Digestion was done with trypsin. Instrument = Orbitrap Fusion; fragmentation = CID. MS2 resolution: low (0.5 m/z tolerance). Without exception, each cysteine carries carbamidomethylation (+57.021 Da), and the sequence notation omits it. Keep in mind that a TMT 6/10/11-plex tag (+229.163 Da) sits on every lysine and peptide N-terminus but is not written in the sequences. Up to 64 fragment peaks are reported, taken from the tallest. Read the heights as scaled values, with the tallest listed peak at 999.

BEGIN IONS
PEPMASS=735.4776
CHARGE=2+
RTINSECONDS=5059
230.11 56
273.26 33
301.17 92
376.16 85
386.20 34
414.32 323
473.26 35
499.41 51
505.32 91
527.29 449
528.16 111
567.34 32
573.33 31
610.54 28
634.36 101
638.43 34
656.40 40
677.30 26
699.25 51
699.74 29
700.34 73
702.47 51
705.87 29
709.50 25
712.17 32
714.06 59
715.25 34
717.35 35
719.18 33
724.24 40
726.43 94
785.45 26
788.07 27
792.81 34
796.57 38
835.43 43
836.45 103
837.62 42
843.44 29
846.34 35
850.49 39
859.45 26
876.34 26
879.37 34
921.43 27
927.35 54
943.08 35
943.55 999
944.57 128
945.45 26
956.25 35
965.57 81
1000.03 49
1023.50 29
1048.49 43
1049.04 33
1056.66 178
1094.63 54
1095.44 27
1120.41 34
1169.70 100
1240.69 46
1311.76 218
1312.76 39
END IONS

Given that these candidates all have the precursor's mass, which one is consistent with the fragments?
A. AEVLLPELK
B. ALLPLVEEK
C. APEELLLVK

Option B: ALLPLVEEK. Ion types: b and y; matched: 6 for A, 13 for B and 7 for C.

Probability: 99%
Peaks accounted for: y6 (943.55) | b3 (527.29) | b2 (414.32) | y7 (1056.66) | y6 iso1 (944.57) | b3 iso1 (528.16) | b6 (836.45) | y3 (634.36) | y8 (1169.70) | precursor-H2O 2+ (726.43) | b1 (301.17) | y2 (505.32) | y1 (376.16) | b7 (965.57) | b8 (1094.63) | a3 (499.41) | b6 iso1 (837.62) | a2 (386.20) | a1 (273.26) | b8 iso1 (1095.44) | a5 (709.50)